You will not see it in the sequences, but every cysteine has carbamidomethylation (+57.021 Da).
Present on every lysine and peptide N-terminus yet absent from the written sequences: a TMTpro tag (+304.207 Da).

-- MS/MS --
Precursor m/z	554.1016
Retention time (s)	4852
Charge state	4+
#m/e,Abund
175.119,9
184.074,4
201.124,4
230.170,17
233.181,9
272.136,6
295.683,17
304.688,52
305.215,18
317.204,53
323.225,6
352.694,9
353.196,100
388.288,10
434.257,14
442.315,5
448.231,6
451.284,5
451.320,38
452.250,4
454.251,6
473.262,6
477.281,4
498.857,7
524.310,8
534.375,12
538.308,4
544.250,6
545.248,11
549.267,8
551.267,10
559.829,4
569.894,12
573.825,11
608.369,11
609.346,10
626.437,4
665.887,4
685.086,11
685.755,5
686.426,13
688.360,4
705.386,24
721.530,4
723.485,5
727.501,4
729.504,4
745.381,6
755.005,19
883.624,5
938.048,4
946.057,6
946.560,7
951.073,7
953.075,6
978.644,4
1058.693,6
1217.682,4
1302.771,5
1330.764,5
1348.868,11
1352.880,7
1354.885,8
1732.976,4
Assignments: y1 +K at 451.320 | y2 +K at 883.624 | y2(2+) at 442.315 | y3(2+) +L at 498.857 | y4(2+) +A at 534.375 | b4(2+) at 573.825 | b5 +A at 1217.682 | b5(2+) at 609.346 | b6 +L at 1330.764 | b6(2+) at 665.887 | a6 at 1302.771 | whole tag at 305.215
Peptide: LS[Phospho]KEALKK 40%; else EKIS[Phospho]ALKK 20%
Observed mass: 2212.377 Da

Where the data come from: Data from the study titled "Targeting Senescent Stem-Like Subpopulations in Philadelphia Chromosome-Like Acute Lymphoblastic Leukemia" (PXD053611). Organism of origin: Mus musculus. The sample: run type: fraction series; material: leukemia cells from xenograft; health: CRLF2-rearranged Ph-like B-cell acute lymphoblastic leukemia; treatment: ruxolitinib in vivo; extract: TiO2 phosphopeptide enrichment; mixed channels: ruxolitinib 0, 3, 7, 28, 56 days in two xenograft models; fraction: 11. Peptides were produced with trypsin as the protease. Mass spectrometer: Q Exactive HF. Fragmentation method: HCD.